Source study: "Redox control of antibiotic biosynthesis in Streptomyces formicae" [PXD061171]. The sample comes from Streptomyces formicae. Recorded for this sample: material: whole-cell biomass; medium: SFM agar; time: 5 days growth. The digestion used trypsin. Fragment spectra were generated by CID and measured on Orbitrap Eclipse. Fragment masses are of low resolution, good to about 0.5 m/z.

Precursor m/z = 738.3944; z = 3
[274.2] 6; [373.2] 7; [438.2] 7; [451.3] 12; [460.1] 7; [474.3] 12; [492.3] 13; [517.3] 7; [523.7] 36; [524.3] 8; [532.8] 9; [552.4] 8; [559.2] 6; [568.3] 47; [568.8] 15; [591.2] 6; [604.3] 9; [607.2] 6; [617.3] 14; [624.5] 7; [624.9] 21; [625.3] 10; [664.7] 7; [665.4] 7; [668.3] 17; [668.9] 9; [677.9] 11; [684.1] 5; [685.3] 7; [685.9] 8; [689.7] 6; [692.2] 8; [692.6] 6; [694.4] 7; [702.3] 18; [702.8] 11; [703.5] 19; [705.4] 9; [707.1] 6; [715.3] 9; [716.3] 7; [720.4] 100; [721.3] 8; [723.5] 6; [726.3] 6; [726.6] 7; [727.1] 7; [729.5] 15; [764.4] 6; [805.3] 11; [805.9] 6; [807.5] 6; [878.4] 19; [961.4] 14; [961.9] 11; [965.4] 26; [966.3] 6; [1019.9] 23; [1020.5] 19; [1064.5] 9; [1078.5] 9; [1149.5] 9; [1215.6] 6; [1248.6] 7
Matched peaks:
568.3: b9++
965.4: y9 or b7
1019.9: b18++
624.9: y12++ or b10++
878.4: y8
668.3: b11++
961.4: b17-H2O++
805.3: b13++
604.3: y6
1078.5: y10
1149.5: y11
1064.5: b8
373.2: y3
517.3: y5
460.1: y4
764.4: y7
559.2: b9-H2O++
807.5: b5
274.2: y2
Proposed peptide: (tmtpro)-AVNFAGTVALSNC(cam)SGSVVR - near certain
Modifications: a TMTpro tag on the N-terminus and carbamidomethylation on C13
Intensity explained: 33%
Bonds covered: 11 of 18
Source protein: Serine protease (KY5_5120, A0A291QF06)
Protein positions: 37-55
Species: Streptomyces formicae
Residues whose order the peaks leave open: A1-A5, G6-V8, L10-S11